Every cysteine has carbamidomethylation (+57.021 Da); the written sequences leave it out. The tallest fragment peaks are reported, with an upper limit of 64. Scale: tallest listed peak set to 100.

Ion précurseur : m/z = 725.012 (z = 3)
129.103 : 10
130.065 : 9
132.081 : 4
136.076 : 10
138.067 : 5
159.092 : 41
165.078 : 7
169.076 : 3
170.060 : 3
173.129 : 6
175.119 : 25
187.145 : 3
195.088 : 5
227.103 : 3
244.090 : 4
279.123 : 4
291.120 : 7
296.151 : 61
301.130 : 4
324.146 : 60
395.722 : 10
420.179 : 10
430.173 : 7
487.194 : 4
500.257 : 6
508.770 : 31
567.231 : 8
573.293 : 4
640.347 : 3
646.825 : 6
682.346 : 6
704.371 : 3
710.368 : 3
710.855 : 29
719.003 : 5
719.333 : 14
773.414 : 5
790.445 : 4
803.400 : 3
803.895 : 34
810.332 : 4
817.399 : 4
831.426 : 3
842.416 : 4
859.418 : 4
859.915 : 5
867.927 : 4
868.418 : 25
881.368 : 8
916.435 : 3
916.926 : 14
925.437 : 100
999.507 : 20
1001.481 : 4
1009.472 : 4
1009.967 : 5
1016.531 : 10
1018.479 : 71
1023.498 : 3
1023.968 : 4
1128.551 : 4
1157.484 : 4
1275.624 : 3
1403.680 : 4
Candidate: HWNEWGAFQ(deam)PQ(deam)MQSLRR
Estimated probability: 98%
Molecular formula: C97H137N29O27S; Cleavages seen: 11 of 16; Protein: Beta-crystallin B1 (CRYBB1, P53674); Taxon: Homo sapiens; Observed mass: 2172.014 Da; Residues the ladder does not order: P10-Q11, M12-R16
Ions assigned: 175.119 [y1], 395.722 [y6^2], 1016.531 [y8], 508.770 [y8^2], 573.293 [y9^2], 646.825 [y10^2], 682.346 [y11^2], 710.855 [y12^2], 803.895 [y13^2], 868.418 [y14^2], 925.437 [y15^2], 1018.479 [y16^2], 324.146 [b2], 567.231 [b4], 810.332 [b6], 881.368 [b7], 1157.484 [b9], 773.414 [y6-NH3], 999.507 [y8-NH3], 500.257 [y8-NH3^2], 1128.551 [y9-NH3], 1275.624 [y10-NH3], 1403.680 [y12-NH3], 859.418 [y14-H2O^2], 916.435 [y15-H2O^2], 916.926 [y15-NH3^2], 1009.472 [y16-H2O^2], 1009.967 [y16-NH3^2], 420.179 [b3-H2O], 296.151 [a2], 719.003 [precursor-H2O^3], 719.333 [precursor-NH3^3], 227.103 [internal Q(deam)P], 301.130 [internal WN], 430.173 [internal WNE], 487.194 [internal NEWG], 159.092 [W immonium], 859.915 [y14-H2O^2 13C]

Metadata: The sample comes from Homo sapiens. Sample conditions: material: lens fiber cells; extract: urea-insoluble fraction; lens region: outer nucleus. Proteins were proteolysed with trypsin. Fragmentation by HCD; spectra measured on Q Exactive.